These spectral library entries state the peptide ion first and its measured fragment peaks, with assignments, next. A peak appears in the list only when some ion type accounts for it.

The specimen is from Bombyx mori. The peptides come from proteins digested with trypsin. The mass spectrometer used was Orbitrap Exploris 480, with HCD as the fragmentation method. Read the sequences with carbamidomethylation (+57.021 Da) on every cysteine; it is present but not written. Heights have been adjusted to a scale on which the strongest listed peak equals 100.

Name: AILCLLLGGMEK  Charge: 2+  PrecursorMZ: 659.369
147.1129 / 33% (y1), 157.1339 / 100% (a2), 185.1288 / 82% (b2), 246.1283 / 21% (int LC-CO), 258.1450 / 14% (y2-H2O)
274.1227 / 49% (int LC), 276.1547 / 16% (y2), 298.2137 / 26% (b3), 387.2064 / 33% (int ILC), 458.2429 / 14% (b4)
464.2132 / 14% (y4), 500.2903 / 10% (int ILCL), 521.2403 / 66% (y5), 634.3254 / 51% (y6), 747.4056 / 50% (y7)
860.4904 / 50% (y8), 1020.5243 / 52% (y9), 1133.6124 / 31% (y10)
Probability correct: 99%

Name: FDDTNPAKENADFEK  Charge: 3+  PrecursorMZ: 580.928
235.1076 / 100% (a2), 258.1446 / 73% (y2-H2O), 263.1029 / 64% (b2), 276.1548 / 33% (y2), 423.2254 / 53% (y3)
574.7834 / 89% (y10^2), 723.3353 / 47% (y6), 797.3558 / 34% (y14^2), 852.3738 / 61% (y7), 980.4684 / 49% (y8)
1051.4966 / 35% (y9), 1148.5583 / 89% (y10)
Probability correct: 99%

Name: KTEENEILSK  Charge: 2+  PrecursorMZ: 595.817
129.1023 / 100% (y1-H2O), 130.0864 / 17% (y1-NH3), 147.1129 / 29% (y1), 212.1407 / 4% (b2-H2O), 213.1222 / 4% (b2-NH3)
216.1341 / 12% (y2-H2O), 230.1503 / 7% (b2), 234.1449 / 49% (y2), 244.0931 / 6% (int EN), 347.2289 / 19% (y3)
357.1750 / 5% (int NEI), 373.1351 / 5% (int EEN), 460.3135 / 7% (y4), 486.2179 / 4% (int ENEI), 502.1783 / 6% (int EENE)
586.8127 / 8% (precursor-H2O^2), 587.3096 / 11% (precursor-NH3^2), 714.2971 / 9% (b6-NH3), 731.3209 / 20% (b6), 816.4113 / 5% (a7)
826.3976 / 5% (b7-H2O), 827.3789 / 6% (b7-NH3), 832.4407 / 8% (y7), 844.4067 / 19% (b7), 943.4701 / 4% (y8-H2O)
957.4896 / 10% (b8), 961.4852 / 20% (y8), 1044.5236 / 8% (b9), 1062.5322 / 36% (y9)
Probability correct: 99%